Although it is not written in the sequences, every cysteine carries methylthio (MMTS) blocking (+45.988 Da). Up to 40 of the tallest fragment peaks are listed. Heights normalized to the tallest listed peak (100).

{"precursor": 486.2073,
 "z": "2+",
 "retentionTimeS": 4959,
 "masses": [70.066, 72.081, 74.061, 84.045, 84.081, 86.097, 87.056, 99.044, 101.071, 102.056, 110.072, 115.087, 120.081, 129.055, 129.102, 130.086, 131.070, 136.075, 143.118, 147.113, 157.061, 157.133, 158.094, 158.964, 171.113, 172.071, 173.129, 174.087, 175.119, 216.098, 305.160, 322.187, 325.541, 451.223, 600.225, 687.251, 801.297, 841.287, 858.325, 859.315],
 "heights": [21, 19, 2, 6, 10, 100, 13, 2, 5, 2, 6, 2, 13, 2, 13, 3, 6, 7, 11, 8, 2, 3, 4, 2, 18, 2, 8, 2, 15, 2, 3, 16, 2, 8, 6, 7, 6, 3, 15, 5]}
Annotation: imm E-18 at 84.045, imm L/I at 86.097, imm N at 87.056, imm E at 102.056, imm F at 120.081, a2 at 143.118, y1-17 at 158.094, b2 at 171.113, int. GN at 172.071, y1 at 175.119, y2-17 at 305.160, y2 at 322.187, y3 at 451.223, y4 at 600.225, y5 at 687.251, y6 at 801.297, y7-17 at 841.287, y7 at 858.325
Candidate: LGNSCEFR
Confidence: high, 99%
Mods: only the fixed ones; Calculated monoisotopic mass: 970.4001 Da; Backbone bonds with an ion: 7 of 7; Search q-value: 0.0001; Protein match: Double-stranded RNA-specific adenosine deaminase (ADAR, P55265); Protein's organism: Homo sapiens

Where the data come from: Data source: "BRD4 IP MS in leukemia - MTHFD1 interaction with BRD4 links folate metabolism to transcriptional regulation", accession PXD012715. This one is from Homo sapiens. Sample details: material: nuclear extract of leukemia cells; treatment: anti-BRD4 pull-down; extract: BRD4 immunopurification, on-bead digest. The protein sample was treated with trypsin for digestion. The instrument in this experiment was Q Exactive; ions were fragmented by HCD.